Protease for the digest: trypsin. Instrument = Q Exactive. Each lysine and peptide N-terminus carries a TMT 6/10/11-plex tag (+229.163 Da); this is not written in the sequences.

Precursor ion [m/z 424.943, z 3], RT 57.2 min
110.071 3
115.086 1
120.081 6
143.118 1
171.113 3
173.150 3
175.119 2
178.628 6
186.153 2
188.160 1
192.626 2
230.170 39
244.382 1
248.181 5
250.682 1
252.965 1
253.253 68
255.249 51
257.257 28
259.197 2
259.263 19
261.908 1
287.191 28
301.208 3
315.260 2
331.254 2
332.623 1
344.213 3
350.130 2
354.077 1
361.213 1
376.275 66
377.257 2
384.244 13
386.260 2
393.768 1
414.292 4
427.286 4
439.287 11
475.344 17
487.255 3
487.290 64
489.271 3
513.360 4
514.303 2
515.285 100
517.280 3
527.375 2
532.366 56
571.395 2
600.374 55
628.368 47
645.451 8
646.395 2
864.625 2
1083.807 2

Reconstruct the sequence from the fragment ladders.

At charge 3+, a precursor m/z of 424.943 gives a neutral mass of 1271.807 Da.

y-ion ladder, read starting at the C-terminus, from H2O plus a proton (19.018):
y1 376.275: +357.257 = K(+229.16)
y2 475.344: +99.069 = V
y3 532.366: +57.022 = G
y4 645.451: +113.085 = L/I
Subtracting the last y ion from MH+: 627.36 = an open gap

The b ions, taken from the N-terminus, build up from a proton (1.007):
b1 287.191: +286.184 = G with the terminal +229.16
b2 384.244: +97.053 = P
b3 515.285: +131.041 = M
b4 628.368: +113.083 = L/I

So the match is GPMLLGVK, and its mass works out to 1271.804 Da. Caveat: nothing in these steps tells L from I.

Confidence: firm, 99%
Fragment matches:
- y1, 376.275
- y2, 475.344
- y3, 532.366
- y4, 645.451
- b1, 287.191
- b2, 384.244
- b3, 515.285
- b4, 628.368
- a1, 259.197
- a3, 487.290
- a4, 600.374
- int LG-CO, 143.118
- int LG, 171.113
- tag ion, 230.170